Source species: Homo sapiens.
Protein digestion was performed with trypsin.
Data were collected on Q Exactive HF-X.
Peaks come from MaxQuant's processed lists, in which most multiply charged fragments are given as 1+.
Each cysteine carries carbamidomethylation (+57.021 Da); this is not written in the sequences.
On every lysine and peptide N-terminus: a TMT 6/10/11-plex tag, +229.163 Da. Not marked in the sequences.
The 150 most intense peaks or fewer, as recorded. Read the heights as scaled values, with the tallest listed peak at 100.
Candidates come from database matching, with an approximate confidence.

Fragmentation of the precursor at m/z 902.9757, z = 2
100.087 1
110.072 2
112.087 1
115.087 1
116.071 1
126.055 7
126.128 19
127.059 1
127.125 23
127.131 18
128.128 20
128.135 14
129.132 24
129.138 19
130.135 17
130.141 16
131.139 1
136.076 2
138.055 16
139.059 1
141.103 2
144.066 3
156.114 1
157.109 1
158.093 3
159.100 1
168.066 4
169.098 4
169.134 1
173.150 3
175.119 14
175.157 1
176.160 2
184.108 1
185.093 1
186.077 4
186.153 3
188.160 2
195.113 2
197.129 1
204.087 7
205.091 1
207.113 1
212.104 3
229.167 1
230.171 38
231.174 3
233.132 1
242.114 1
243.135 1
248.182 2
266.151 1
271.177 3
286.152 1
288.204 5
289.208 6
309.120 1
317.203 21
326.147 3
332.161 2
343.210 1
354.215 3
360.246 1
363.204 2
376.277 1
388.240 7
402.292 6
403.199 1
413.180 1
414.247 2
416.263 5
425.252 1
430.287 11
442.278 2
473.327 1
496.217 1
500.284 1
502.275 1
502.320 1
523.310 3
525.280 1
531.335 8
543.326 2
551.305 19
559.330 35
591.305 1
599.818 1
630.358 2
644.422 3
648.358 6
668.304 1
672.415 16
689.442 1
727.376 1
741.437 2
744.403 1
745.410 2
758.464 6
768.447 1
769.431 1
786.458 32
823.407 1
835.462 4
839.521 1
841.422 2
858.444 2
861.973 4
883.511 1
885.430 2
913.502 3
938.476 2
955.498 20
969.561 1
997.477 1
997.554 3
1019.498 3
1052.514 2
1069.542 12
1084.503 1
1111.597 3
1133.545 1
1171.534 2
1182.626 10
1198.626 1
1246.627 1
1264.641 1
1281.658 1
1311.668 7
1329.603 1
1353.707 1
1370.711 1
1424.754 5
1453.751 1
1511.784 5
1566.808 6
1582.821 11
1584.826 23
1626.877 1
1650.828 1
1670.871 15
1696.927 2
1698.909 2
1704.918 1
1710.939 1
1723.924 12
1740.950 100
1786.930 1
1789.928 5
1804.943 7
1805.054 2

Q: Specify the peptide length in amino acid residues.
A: The peptide is 14 residues long.

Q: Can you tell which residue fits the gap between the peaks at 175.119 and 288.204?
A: The spacing comes out at 113.085. That corresponds to leucine or isoleucine (L/I), residue mass 113.084.

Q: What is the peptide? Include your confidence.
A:
- SLELNPNNSTAM[Oxidation]LR 0.99

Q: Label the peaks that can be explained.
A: 112.087: Imm-R-NH3, 126.128: reporter ion, 127.125: reporter ion, 127.131: reporter ion, 128.128: reporter ion, 128.135: reporter ion, 129.132: reporter ion, 129.138: reporter ion, 130.135: reporter ion, 130.141: reporter ion, 131.139: reporter ion, 157.109: y1-H2O, 158.093: y1-NH3, 175.119: y1, 230.171: tag ion, 231.174: tag ion isotope, 271.177: y2-NH3, 288.204: y2, 289.208: a1, 317.203: b1, 326.147: internal NPN, 402.292: a2, 413.180: internal PNNS, 430.287: b2, 442.278: y4-CH4SO, 531.335: a3, 543.326: y5-CH4SO, 559.330: b3, 630.358: y6-CH4SO, 644.422: a4, 672.415: b4, 744.403: y7-CH4SO, 758.464: a5, 768.447: b5-H2O, 769.431: b5-NH3, 786.458: b5, 858.444: y8-CH4SO, 883.511: b6, 955.498: y9-CH4SO, 969.561: a7, 997.554: b7, 1019.498: y9, 1069.542: y10-CH4SO, 1111.597: b8, 1133.545: y10, 1182.626: y11-CH4SO, 1198.626: b9, 1246.627: y11, 1281.658: b10-H2O, 1311.668: y12-CH4SO, 1370.711: b11, 1424.754: y13-CH4SO, 1453.751: b12-CH4SO, 1804.943: p

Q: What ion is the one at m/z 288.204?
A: The ion y2 gives the peak at m/z 288.204; it corresponds to the last 2 residues (LR), charge 1+.

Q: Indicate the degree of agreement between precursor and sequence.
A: Theory gives m/z 902.9749; the error is then +0.9 ppm.